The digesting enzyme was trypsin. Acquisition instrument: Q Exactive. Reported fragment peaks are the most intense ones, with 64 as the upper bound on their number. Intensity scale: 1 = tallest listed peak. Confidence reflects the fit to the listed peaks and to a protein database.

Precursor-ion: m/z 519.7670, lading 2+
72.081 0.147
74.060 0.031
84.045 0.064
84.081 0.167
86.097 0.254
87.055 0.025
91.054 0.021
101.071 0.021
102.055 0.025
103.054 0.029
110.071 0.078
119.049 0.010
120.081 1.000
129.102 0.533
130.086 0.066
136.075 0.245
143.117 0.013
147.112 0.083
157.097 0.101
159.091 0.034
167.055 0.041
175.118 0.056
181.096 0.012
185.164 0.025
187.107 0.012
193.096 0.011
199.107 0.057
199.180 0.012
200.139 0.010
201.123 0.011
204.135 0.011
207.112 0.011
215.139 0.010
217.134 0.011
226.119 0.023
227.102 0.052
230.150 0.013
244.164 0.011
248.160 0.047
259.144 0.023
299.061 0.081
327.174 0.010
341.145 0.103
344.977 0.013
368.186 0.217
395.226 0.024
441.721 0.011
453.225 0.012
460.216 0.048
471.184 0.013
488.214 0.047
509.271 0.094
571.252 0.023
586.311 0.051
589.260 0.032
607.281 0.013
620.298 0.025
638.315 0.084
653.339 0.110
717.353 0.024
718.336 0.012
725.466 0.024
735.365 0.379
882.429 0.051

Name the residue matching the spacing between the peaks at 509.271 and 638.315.
The gap amounts to 129.044; the matching residue is glutamate (E) at residue mass 129.043.

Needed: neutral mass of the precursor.
Take the m/z, subtract 1.00728, multiply what remains by 2, and you get 1037.519 Da.

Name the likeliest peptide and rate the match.
GVFPENFTK - high, 99%

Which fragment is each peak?
72.081: imm(V), 74.060: imm(T), 84.045: imm(E-H2O), 84.081: imm(K-NH3), 87.055: imm(N), 102.055: imm(E), 120.081: imm(F), 129.102: a2, 130.086: y1-NH3, 147.112: y1, 157.097: b2, 199.107: internal PE-CO, 227.102: internal PE, 230.150: y2-H2O, 248.160: y2, 341.145: internal PEN, 368.186: y6++, 395.226: y3, 441.721: y7++, 488.214: internal FPEN, 509.271: y4, 589.260: internal PENFT, 620.298: y5-H2O, 638.315: y5, 717.353: y6-H2O, 718.336: y6-NH3, 735.365: y6, 882.429: y7

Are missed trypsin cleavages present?
No missed cleavages.